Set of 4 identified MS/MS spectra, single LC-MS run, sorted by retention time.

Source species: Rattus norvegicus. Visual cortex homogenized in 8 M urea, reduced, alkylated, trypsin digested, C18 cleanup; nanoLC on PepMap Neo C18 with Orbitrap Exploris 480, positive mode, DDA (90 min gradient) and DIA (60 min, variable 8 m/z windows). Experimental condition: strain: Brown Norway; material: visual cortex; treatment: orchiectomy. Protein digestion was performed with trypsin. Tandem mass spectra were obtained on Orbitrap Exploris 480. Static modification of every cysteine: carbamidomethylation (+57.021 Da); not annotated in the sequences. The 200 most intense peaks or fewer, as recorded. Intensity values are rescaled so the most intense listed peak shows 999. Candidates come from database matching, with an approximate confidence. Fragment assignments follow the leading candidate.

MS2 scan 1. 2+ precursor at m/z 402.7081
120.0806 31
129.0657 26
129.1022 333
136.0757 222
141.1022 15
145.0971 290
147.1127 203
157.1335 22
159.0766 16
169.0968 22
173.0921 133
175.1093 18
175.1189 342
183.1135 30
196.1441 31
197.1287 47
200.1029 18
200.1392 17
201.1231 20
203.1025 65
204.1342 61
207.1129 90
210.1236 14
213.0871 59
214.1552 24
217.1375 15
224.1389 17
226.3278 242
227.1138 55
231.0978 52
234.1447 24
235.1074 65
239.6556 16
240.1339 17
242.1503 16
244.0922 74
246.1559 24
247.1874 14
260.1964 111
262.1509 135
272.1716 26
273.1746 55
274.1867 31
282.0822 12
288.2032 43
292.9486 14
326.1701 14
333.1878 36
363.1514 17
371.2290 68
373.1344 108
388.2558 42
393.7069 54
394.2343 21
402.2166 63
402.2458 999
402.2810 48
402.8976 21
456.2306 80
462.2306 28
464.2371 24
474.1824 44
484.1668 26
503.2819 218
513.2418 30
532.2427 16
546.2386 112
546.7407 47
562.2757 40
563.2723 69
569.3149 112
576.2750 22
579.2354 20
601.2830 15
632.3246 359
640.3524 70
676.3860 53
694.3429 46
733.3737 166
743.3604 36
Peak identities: [(147.1127, "y1 +K"), (260.1964, "y2 +L"), (388.2558, "y3 +Q"), (503.2819, "y4 +D"), (632.3246, "y5 +E"), (733.3737, "y6 +T"), (173.0921, "b2 +AT"), (129.1022, "y1-H2O"), (371.2290, "y3-NH3"), (145.0971, "a2"), (393.7069, "precursor-H2O++"), (373.1344, "EDQ internal"), (474.1824, "TEDQ internal")]
Interpretation: ATEDQLK, 99%
Calculated mass: 803.4025 Da; From protein: Albumin (Alb, P02770); Residues: 563-569; Protein's organism: Rattus norvegicus; Neutral mass: 803.402 Da

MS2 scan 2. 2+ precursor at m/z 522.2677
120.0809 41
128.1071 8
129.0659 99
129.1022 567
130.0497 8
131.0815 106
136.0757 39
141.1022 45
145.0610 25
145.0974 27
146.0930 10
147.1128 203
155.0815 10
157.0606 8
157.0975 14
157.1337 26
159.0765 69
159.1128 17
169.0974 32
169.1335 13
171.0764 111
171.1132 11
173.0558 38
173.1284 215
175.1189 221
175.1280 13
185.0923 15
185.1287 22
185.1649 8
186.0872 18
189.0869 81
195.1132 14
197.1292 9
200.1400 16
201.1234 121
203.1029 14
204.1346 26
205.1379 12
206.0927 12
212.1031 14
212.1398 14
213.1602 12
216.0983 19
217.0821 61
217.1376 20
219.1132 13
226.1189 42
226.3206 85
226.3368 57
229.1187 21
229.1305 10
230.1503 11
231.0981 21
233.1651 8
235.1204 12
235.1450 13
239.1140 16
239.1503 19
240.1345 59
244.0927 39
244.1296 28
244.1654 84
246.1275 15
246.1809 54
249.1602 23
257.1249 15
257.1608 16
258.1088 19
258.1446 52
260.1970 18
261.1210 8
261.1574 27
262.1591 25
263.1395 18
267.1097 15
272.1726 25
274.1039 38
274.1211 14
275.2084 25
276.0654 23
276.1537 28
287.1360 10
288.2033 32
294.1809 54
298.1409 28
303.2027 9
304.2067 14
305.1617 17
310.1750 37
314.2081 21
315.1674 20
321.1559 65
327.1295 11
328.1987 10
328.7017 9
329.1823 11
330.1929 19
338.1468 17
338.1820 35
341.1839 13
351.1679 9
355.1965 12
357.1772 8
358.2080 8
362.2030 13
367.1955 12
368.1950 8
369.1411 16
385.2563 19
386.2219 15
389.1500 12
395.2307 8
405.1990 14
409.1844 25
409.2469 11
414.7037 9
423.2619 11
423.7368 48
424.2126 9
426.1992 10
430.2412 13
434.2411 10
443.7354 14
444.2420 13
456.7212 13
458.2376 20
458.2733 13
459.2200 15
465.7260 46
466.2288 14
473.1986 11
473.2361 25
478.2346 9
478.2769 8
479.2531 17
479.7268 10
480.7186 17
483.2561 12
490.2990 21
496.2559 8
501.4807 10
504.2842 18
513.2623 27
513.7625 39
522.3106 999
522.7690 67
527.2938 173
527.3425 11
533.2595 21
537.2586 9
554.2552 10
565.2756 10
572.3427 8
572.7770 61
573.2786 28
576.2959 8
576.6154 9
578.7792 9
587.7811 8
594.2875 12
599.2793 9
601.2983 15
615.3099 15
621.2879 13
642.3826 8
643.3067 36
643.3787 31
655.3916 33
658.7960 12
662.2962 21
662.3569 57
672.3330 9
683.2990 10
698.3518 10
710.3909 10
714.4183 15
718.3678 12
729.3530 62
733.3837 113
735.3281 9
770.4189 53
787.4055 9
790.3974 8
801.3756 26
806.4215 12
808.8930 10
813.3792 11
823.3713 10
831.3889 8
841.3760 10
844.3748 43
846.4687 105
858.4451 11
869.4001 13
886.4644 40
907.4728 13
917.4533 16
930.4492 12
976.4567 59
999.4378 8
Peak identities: [(175.1189, "y1 +R"), (272.1726, "y2 +P"), (430.2412, "y4 +AS"), (527.2938, "y5 +P"), (655.3916, "y6 +K"), (328.1987, "y6++"), (770.4189, "y7 +D"), (930.4492, "y8 +C"), (465.7260, "y8++"), (274.1211, "b2 +LC"), (389.1500, "b3 +D"), (456.7212, "y8-H2O++"), (246.1275, "a2"), (513.2623, "precursor-H2O++"), (513.7625, "precursor-NH3++"), (328.7017, "y6++ M+1"), (466.2288, "y8++ M+1")]
Interpretation: LCDKPASPR, 90%
Calculated mass: 1042.5230 Da; From protein: Disks large homolog 2 (Dlg2, Q63622); Residues: 354-362; Protein's organism: Rattus norvegicus; Neutral mass: 1042.521 Da
Probably mixed in: TDGAQKTENPAEGKEQEEK, 4+, precursor 523.00. Ions: y1 147.1128, b2 217.0821, b3 274.1039, y2 276.1537, y3 405.1990, b5 473.1986, y4 533.2595, b6 601.2983, y5 662.2962, y6 790.3974, b8 831.3889, y8 976.4567

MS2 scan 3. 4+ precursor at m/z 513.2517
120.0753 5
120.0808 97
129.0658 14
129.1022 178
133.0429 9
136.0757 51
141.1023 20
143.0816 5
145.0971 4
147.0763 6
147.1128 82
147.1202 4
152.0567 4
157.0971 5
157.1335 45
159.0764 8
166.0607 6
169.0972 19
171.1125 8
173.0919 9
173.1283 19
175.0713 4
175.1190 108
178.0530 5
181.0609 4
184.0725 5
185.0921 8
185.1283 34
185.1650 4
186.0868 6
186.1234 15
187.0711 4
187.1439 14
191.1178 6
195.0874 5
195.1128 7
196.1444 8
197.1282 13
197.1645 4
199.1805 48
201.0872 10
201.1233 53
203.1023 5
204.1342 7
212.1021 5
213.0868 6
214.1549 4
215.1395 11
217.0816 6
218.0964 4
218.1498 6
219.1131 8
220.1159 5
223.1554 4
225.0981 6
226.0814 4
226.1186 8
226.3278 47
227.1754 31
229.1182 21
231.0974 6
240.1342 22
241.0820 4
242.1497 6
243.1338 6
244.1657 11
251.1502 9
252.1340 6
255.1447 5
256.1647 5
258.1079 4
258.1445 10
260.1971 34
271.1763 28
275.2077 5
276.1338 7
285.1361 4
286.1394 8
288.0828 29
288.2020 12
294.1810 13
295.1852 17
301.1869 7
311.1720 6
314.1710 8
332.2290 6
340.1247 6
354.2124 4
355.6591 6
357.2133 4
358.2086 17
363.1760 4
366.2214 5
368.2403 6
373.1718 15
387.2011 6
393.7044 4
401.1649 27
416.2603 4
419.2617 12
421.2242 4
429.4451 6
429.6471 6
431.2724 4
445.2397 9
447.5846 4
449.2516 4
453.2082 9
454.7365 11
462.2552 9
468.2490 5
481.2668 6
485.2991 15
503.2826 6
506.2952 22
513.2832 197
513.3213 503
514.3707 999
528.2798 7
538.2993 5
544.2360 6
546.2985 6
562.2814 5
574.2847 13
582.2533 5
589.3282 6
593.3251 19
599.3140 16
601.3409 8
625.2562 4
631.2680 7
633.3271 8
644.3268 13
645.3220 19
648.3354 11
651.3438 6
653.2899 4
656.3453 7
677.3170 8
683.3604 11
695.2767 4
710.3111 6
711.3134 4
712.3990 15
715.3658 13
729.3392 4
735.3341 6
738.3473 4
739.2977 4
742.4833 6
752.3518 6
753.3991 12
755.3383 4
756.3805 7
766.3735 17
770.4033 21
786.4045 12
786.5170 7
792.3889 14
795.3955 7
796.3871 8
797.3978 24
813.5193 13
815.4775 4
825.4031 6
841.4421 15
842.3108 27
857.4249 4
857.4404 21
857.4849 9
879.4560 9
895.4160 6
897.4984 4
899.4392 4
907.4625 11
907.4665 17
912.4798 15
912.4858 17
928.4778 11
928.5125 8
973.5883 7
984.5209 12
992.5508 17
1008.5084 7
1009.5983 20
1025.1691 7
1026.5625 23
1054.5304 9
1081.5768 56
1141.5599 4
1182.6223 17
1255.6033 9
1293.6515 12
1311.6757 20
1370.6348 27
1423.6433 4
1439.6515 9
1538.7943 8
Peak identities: [(147.1128, "y1 +K"), (275.2077, "y2 +K"), (332.2290, "y3 +G"), (419.2617, "y4 +S"), (506.2952, "y5 +S"), (593.3251, "y6 +S"), (544.2360, "b4"), (770.4033, "b6 +LI"), (907.4625, "b7 +H"), (1054.5304, "b8 +F"), (1141.5599, "b9 +S"), (1255.6033, "b10 +N"), (1370.6348, "b11 +D"), (729.3392, "b12++ +S"), (129.1022, "y1-H2O"), (562.2814, "b9-H2O++"), (1439.6515, "b12-H2O"), (387.2011, "a3"), (120.0808, "Imm-F")]
Interpretation: EREELIHFSNDSSSSGKK, 99%
Calculated mass: 2048.9763 Da; From protein: Microtubule-associated protein (Map4, A0A8I5ZRQ1); Residues: 397-414; Protein's organism: Rattus norvegicus; Neutral mass: 2048.978 Da

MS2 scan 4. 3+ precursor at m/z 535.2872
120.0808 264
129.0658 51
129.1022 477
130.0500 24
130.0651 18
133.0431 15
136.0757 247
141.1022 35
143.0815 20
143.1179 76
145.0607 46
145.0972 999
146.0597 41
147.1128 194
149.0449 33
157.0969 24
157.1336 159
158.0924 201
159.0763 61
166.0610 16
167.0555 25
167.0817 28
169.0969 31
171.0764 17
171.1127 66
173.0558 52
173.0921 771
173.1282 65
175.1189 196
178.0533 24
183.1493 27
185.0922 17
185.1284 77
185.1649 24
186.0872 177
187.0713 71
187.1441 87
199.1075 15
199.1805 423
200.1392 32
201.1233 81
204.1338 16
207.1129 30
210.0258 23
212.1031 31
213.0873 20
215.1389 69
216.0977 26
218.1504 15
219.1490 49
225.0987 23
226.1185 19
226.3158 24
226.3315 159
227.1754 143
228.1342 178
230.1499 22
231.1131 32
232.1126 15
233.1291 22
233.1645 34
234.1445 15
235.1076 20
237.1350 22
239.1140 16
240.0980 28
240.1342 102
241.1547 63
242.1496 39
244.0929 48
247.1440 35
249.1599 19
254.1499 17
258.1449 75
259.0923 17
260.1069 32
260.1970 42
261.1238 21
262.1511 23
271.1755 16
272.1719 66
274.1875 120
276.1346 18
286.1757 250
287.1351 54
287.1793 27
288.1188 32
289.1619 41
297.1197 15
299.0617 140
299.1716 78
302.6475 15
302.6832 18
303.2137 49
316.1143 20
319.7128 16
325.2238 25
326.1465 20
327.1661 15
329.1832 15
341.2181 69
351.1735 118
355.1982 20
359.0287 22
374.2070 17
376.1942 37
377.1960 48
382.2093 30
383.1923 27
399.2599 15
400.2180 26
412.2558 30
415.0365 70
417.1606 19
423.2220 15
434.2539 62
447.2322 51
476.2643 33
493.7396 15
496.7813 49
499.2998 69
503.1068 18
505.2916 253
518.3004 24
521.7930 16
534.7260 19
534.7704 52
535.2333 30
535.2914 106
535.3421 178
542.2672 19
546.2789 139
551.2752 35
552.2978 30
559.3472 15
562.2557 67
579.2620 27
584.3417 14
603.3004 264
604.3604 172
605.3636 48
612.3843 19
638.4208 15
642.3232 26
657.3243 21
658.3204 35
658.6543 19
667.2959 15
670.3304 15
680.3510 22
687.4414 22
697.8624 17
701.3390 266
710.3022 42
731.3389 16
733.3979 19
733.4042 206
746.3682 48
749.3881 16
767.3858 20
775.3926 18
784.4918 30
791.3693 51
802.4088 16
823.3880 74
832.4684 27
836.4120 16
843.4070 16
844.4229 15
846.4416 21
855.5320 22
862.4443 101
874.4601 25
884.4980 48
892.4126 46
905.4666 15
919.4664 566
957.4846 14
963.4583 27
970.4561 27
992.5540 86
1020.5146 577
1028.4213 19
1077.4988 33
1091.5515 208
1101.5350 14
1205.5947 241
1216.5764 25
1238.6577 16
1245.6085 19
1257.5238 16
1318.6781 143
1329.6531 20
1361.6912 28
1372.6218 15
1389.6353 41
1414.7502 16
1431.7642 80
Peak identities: [(147.1128, "y1 +K"), (303.2137, "y2 +R"), (434.2539, "y3 +M"), (505.2916, "y4 +A"), (604.3604, "y5 +V"), (302.6832, "y5++"), (733.4042, "y6 +E"), (862.4443, "y7 +E"), (919.4664, "y8 +G"), (1020.5146, "y9 +T"), (1091.5515, "y10 +A"), (546.2789, "y10++"), (1205.5947, "y11 +N"), (603.3004, "y11++"), (1318.6781, "y12 +I"), (1431.7642, "y13 +L"), (173.0921, "b2 +TA"), (286.1757, "b3 +L"), (399.2599, "b4 +I"), (584.3417, "b6 +NA"), (129.1022, "y1-H2O"), (145.0972, "a2"), (535.2914, "precursor+++"), (143.1179, "VA-CO internal"), (157.1336, "AL-CO internal"), (158.0924, "NA-CO internal"), (159.0763, "TG internal"), (171.1127, "VA internal"), (185.1284, "AL internal"), (186.0872, "NA internal"), (187.0713, "GE internal"), (199.1805, "LI-CO internal"), (200.1392, "IN-CO internal"), (227.1754, "LI internal"), (228.1342, "IN internal"), (259.0923, "EE internal"), (287.1351, "NAT internal"), (288.1188, "TGE internal"), (299.1716, "INA internal"), (316.1143, "GEE internal"), (341.2181, "LIN internal"), (400.2180, "INAT internal"), (412.2558, "ALIN internal"), (417.1606, "TGEE internal"), (287.1793, "b3 M+1"), (605.3636, "y5 M+1")]
Interpretation: TALINATGEEVAMRK, 99%
Calculated mass: 1602.8399 Da; Neutral mass: 1602.840 Da